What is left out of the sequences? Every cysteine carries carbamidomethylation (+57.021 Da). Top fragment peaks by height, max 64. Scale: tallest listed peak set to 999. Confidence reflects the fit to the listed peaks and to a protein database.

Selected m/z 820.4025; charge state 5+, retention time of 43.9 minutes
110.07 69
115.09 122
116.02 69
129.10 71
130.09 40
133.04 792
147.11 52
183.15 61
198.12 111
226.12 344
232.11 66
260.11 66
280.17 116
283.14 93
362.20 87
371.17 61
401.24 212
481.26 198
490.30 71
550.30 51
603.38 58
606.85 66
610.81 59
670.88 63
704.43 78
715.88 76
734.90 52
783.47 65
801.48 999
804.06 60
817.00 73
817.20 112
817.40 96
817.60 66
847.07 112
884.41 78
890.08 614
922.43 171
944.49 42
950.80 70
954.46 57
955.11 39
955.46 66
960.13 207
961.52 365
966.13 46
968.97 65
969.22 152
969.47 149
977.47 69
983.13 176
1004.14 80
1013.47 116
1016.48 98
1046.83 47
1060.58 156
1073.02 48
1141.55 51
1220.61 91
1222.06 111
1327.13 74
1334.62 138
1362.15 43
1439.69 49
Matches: {"PQGPQQRPPLLQQCCNELHQEEPLCVCPTLKGASK": "99%"}
Modified residues: only the fixed ones
Formula: C172H281N53O55S4
Share of listed intensity explained: 81%
Neutral mass: 4096.976 Da
Residues the ladder does not order: P1-Q2, P4-L10, C14-E17, G32-S34
What each peak is: y8 801.48, immonium C(cam) 133.04, b22³⁺ 890.08, y9 961.52, b2 226.12, y8²⁺ 401.24, b24³⁺ 960.13, y9²⁺ 481.26, b23³⁺ 922.43, y10 1060.58, b22²⁺ 1334.62, b25³⁺ 1013.47, precursor-NH3⁵⁺+i 817.20, b21³⁺ 847.07, a2 198.12, b17²⁺ 1016.48, precursor-NH3⁵⁺+2i 817.40, b3 283.14, y11 1220.61, y4 362.20, y7 704.43, y13²⁺ 715.88, precursor-NH3⁵⁺ 817.00, y1-H2O 129.10, y5 490.30, immonium H 110.07, y17²⁺ 977.47, int(CV-CO) 232.11, int(CV) 260.11, b11²⁺ 606.85, precursor-NH3⁵⁺+3i 817.60, y8-H2O 783.47, y17-NH3²⁺ 968.97, b12²⁺ 670.88, int(PLC) 371.17, b20³⁺ 804.06, y11²⁺ 610.81, y6 603.38, y1 147.11, b13²⁺ 734.90, b19²⁺ 1141.55, b10²⁺ 550.30, b24²⁺ 1439.69, b18²⁺ 1073.02, y9-NH3 944.49, y1-NH3 130.09

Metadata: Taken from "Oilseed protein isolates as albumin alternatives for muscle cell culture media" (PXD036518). The sample: organism: Brassica napus; material: rapeseed protein isolate; extract: alkaline extraction, acid precipitation, soluble at pH 7.2, ultrafiltration 3 kDa. Proteins were subjected to digestion with trypsin. Setup: Orbitrap Exploris 480, HCD.